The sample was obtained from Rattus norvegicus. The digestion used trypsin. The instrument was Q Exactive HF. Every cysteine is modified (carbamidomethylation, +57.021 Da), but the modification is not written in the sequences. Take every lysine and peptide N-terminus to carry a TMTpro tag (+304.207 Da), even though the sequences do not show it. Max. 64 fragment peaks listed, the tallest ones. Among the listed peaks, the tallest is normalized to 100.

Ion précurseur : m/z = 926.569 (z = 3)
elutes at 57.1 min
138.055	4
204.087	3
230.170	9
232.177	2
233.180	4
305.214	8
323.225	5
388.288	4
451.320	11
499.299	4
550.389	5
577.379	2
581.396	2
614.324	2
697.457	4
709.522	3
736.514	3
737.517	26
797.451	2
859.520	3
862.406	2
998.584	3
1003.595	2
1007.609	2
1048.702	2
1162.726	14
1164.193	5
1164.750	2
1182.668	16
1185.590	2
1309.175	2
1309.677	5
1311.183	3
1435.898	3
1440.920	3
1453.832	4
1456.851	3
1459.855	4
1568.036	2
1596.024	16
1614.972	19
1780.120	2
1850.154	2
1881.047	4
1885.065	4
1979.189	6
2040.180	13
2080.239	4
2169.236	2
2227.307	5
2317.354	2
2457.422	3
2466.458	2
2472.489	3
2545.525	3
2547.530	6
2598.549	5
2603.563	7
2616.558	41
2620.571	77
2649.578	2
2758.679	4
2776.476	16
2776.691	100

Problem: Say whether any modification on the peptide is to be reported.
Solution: No modification to report.

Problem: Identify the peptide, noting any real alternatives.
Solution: KPTLDKPSAETFVK [0.99]

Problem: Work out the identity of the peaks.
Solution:
451.320: y1
550.389: y2
697.457: y3
998.584: y6
1182.668: y8
1614.972: y9
737.517: b1
1048.702: b4
1596.024: b6
1780.120: b8
1164.193: b13²⁺
709.522: a1
1568.036: a6
859.520: PTLDK internal
305.214: tag ion

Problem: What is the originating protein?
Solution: Very-long-chain 3-oxoacyl-CoA reductase (Hsd17b12, Q6P7R8), residues 244 to 257.

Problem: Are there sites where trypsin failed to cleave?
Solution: No.

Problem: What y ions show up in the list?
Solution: y1, y2, y3, y6, y8 and y9.